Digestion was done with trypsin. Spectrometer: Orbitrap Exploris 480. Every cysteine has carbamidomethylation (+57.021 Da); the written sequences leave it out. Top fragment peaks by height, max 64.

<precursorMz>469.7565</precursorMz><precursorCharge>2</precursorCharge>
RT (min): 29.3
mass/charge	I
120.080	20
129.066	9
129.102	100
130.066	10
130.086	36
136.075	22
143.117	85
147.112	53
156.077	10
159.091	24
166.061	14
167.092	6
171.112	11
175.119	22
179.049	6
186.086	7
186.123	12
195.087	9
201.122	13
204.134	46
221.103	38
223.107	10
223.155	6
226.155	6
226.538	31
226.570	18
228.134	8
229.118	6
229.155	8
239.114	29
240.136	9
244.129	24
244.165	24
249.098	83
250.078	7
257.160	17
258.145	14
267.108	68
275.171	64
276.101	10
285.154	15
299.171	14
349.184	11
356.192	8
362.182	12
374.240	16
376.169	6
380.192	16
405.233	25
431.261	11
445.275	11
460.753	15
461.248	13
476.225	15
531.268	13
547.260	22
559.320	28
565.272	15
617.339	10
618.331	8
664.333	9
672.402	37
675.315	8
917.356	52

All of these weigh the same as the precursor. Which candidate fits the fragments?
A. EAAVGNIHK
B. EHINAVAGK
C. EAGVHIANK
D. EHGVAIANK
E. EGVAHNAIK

Best fit: B

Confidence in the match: confident
Fragment assignments:
  147.112 y1
  204.134 y2
  275.171 y3
  374.240 y4
  445.275 y5
  559.320 y6
  672.402 y7
  405.233 y8^2
  267.108 b2
  380.192 b3
  565.272 b5
  664.333 b6
  129.102 y1-H2O
  130.086 y1-NH3
  186.123 y2-H2O
  257.160 y3-H2O
  258.145 y3-NH3
  249.098 b2-H2O
  362.182 b3-H2O
  476.225 b4-H2O
  547.260 b5-H2O
  239.114 a2
  460.753 prec-H2O^2
  129.066 AG internal
  143.117 AV-CO internal
  171.112 AV internal
  186.086 NA internal
  228.134 IN internal
  285.154 NAV internal
  299.171 INA internal
  356.192 NAVA internal